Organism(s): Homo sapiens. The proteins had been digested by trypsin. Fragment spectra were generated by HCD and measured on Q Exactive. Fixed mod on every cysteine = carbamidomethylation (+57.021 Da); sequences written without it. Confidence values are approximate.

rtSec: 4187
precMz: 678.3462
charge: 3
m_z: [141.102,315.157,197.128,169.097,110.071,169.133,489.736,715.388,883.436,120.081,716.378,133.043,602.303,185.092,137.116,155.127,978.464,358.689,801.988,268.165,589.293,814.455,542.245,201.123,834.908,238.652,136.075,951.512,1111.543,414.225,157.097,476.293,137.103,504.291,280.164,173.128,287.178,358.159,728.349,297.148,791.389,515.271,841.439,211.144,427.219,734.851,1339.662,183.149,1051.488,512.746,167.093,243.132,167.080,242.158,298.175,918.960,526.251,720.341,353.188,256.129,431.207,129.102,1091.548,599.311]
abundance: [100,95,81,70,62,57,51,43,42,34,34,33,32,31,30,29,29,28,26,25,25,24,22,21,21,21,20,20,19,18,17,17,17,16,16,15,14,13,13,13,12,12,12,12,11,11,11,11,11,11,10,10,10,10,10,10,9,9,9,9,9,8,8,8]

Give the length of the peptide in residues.
18 amino acid residues.

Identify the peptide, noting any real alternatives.
VPAPSIEDICHVLSTVCK(+8.01)
Match confidence: 0.99

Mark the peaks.
int. PA-CO: 141.10
y2: 315.16
b2: 197.13
int. PA: 169.10
immonium H: 110.07
a2: 169.13
y6: 715.39
y15^2+: 883.44
immonium C(cam): 133.04
y5: 602.30
int. PS: 185.09
y1-H2O: 137.12
y1: 155.13
b3: 268.17
y15^3+: 589.29
y7: 814.46
int. PSIED: 542.25
int. SI: 201.12
y14^2+: 834.91
y8: 951.51
y9: 1111.54
y3: 414.23
int. PS-CO: 157.10
int. PSI-H2O: 280.16
int. SI-CO: 173.13
int. IED: 358.16
y2-H2O: 297.15
y13^2+: 791.39
y4: 515.27
int. PSIE: 427.22
y12^2+: 734.85
y11: 1339.66
int. IE: 243.13
int. PS-H2O: 167.08
int. PSI: 298.18
y16^2+: 918.96
int. APS: 256.13